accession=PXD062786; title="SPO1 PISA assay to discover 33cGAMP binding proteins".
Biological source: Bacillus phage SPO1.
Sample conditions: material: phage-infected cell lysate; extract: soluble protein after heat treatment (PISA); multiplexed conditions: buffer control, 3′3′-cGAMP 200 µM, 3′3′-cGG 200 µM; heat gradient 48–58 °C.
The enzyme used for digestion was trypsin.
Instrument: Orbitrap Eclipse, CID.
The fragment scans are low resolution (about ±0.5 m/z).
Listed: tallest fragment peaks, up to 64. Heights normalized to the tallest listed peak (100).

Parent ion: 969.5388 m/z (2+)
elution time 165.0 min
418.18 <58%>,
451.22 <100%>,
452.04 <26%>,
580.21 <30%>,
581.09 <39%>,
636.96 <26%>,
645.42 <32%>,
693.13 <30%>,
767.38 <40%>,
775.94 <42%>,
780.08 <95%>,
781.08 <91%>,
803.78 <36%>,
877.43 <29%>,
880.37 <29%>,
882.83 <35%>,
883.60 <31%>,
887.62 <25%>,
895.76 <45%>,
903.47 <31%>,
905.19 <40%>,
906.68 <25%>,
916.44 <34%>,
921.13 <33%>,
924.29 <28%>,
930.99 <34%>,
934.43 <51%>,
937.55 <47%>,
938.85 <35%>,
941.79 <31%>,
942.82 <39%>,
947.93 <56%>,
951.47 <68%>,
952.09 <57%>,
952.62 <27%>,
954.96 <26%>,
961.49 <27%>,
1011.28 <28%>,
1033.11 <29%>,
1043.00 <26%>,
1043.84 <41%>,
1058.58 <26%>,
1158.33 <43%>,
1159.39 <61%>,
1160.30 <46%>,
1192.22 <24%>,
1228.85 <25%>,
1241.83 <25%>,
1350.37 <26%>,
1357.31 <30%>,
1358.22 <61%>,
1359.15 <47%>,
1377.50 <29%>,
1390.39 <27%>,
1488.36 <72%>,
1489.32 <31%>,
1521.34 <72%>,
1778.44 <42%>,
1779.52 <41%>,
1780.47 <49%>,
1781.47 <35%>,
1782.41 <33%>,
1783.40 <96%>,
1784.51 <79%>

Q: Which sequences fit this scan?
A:
  [TMTpro]-LYGELYDSLEK[TMTpro]	almost certain

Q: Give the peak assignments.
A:
mz,ion
451.22,y1
580.21,y2
693.13,y3
1058.58,y6
418.18,b1
581.09,b2
767.38,b4
880.37,b5
1158.33,b7
877.43,y5-H2O
961.49,precursor-NH3 2+
452.04,y1 iso1